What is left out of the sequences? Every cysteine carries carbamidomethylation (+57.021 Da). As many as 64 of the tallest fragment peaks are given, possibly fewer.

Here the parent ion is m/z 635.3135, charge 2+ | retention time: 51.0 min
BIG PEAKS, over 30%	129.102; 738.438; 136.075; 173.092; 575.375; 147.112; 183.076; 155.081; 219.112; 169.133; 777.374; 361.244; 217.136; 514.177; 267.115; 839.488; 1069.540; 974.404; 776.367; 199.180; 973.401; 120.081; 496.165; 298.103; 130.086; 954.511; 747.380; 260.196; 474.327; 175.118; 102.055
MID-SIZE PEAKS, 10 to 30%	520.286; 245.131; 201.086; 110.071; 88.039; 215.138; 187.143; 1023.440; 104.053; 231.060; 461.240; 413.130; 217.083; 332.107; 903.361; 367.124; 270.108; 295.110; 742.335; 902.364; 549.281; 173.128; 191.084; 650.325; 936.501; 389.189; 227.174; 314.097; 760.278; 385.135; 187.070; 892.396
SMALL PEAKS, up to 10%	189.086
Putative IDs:
- EADDTYTLTIK - 0.99
Elemental formula: C55H88N12O22 | Monoisotopic mass: 1268.6136 Da | Precursor error: -0.9 ppm | Explained intensity: 56% | Bonds covered: 9 of 10 | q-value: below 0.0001 | Neutral mass: 1268.612 Da
Assigned peaks: 129.102 y1-H2O, 738.438 y6, 136.075 immonium Y, 173.092 a2, 575.375 y5, 147.112 y1, 183.076 b2-H2O, 361.244 y3, 514.177 b5-H2O, 839.488 y7, 1069.540 y9, 298.103 b3-H2O, 130.086 y1-NH3, 954.511 y8, 260.196 y2, 474.327 y4, 102.055 a1, 201.086 b2, 88.039 immonium D, 215.138 int. TL, 187.143 int. TL-CO, 231.060 int. DD, 413.130 b4-H2O, 217.083 int. DT, 332.107 int. DDT, 936.501 y8-H2O, 314.097 int. DDT-H2O, 187.070 int. AD, 189.086 int. DT-CO

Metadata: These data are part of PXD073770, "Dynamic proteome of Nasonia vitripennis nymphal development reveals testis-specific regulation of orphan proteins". This one is from Nasonia vitripennis. The proteins had been digested by trypsin. Data acquired on Q Exactive HF.